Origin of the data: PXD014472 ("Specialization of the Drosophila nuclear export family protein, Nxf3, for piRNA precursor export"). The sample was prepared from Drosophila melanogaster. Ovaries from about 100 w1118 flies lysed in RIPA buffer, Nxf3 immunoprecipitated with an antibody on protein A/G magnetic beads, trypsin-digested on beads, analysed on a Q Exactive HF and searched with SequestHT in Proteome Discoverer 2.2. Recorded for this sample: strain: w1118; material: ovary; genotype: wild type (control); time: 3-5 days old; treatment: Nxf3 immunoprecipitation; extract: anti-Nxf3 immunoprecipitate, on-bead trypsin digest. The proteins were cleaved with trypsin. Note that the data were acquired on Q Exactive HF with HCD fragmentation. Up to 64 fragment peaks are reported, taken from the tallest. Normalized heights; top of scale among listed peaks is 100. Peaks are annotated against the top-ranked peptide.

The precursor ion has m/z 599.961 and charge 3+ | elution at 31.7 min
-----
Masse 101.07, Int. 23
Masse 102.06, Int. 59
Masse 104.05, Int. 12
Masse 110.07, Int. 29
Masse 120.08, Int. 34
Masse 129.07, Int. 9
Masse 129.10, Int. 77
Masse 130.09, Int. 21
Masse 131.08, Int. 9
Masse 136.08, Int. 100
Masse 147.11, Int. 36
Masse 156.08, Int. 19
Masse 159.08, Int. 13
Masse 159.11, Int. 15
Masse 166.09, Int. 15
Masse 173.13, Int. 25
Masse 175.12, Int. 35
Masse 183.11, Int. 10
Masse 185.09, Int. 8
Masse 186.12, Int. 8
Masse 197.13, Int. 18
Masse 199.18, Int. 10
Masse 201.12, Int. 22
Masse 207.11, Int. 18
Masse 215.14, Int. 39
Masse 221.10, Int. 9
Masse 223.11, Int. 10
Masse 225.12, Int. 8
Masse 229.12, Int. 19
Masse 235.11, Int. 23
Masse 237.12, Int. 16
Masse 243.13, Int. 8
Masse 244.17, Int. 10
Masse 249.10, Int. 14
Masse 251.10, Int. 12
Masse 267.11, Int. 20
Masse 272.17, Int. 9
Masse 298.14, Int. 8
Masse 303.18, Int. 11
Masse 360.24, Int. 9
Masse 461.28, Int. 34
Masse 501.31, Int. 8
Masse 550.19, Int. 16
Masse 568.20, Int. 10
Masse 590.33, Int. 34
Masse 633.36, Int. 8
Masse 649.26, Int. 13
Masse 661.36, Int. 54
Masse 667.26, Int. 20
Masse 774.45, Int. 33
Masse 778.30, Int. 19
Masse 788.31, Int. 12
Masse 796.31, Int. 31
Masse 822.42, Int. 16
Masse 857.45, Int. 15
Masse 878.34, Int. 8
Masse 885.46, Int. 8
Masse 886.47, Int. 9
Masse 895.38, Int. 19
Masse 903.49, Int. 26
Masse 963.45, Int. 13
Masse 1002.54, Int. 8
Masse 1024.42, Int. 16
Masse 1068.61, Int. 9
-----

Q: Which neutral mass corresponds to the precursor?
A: It is 1796.861 Da, since (m/z − 1.00728) × 3 gives that value.

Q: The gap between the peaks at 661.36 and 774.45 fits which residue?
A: Subtraction gives 113.09, which matches the residue mass of leucine or isoleucine (L/I) (113.08).

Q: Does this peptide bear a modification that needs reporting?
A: No, nothing to report.

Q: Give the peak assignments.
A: y1 +R at 175.12, y3 +GK at 360.24, y4 +T at 461.28, y5 +E at 590.33, y6 +A at 661.36, y7 +L at 774.45, y8 +E at 903.49, b2 +EH at 267.11, b5 +GDE at 568.20, b6 +V at 667.26, b7 +E at 796.31, b8 +V at 895.38, b9 +E at 1024.42, y8-NH3 at 886.47, b2-H2O at 249.10, b5-H2O at 550.19, b6-H2O at 649.26, b7-H2O at 778.30, a1 at 102.06, imm. H at 110.07

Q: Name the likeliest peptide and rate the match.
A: EHGDEVEVELAETGKR (prob. 99%)

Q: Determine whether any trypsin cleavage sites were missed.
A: The count is 1, after K15.